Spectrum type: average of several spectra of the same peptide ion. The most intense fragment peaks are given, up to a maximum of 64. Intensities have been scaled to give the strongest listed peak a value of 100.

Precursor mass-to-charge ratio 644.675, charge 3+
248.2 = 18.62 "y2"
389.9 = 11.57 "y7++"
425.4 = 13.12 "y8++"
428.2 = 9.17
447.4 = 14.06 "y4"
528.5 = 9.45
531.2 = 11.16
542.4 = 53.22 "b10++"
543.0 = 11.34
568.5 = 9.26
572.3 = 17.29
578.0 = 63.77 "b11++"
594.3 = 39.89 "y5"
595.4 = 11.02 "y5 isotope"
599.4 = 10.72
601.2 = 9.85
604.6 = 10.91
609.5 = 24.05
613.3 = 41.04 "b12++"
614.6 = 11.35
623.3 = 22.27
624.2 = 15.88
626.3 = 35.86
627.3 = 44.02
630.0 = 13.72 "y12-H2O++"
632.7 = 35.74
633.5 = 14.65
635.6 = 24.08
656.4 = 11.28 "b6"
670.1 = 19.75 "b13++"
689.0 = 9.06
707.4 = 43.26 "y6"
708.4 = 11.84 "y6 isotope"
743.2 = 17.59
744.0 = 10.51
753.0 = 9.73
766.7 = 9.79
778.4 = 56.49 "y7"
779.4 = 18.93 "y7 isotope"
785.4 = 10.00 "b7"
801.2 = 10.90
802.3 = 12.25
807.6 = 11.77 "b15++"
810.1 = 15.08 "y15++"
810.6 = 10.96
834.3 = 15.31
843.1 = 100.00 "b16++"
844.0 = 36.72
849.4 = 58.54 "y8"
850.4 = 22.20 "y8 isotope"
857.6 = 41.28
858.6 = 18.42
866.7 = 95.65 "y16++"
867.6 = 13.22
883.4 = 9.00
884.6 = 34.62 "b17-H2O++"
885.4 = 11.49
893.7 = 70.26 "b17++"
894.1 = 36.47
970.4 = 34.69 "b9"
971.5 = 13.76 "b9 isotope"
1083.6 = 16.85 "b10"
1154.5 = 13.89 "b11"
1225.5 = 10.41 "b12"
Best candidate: TVLQDVEANIAALM[+15.9949]QATK (firm, 99%)
Mods: oxidation on M14
Intensity explained: 61%
Cleavages seen: 13 of 17

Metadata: Taxon: Schizosaccharomyces pombe. Which fragmentation method? CID. Fragment masses are of low resolution, good to about 0.5 m/z.